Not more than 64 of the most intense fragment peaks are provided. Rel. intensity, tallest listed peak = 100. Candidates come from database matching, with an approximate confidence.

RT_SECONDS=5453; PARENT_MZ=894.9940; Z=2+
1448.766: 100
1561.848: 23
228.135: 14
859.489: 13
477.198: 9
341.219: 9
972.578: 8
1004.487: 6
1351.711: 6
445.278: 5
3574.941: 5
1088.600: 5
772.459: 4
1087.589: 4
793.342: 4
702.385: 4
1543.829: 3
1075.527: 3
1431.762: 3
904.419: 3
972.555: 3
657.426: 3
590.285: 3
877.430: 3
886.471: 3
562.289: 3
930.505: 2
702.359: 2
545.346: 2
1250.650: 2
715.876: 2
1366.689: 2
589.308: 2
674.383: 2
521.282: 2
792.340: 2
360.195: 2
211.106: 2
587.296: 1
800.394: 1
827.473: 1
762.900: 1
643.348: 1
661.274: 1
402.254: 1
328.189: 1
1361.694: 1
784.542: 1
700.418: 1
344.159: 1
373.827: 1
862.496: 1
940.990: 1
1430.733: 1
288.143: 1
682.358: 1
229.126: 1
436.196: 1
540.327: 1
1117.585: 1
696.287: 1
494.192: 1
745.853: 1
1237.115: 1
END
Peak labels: 445.278 is y4, 657.426 is y6 +LV, 772.459 is y7 +D, 859.489 is y8 +S, 972.578 is y9 +L, 1087.589 is y10 +D, 1351.711 is y12 +TY, 1448.766 is y13 +P, 1561.848 is y14 +I, 228.135 is b2 +IN, 341.219 is b3 +I, 702.385 is b6 +PTY, 930.505 is b8 +DL, 715.876 is y13-18^2, 1543.829 is y14-18, 211.106 is b2-17, 674.383 is a6, 886.471 is prec-17^2, 328.189 is internal DLV, 477.198 is internal PTYD, 590.285 is internal PTYDL, 1088.600 is y10 13C
Best candidate: INIPTYDLSDLVANIK
Confidence in the match: 99%
Modified residues: none
Molecular formula: C81H133N19O26
Mass error: +3.6 ppm
Share of listed intensity explained: 75%
Bonds covered: 9 of 15
Observed mass: 1787.973 Da
Order taken from the database: I1-N2, T5-Y6, L11-V12, A13-K16

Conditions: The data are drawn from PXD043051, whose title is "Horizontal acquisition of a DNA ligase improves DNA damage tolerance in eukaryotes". Material from Adineta vaga was analysed. Sample details: material: whole animal soluble protein extract. Digestion of the proteins employed trypsin. MS instrument: timsTOF Pro.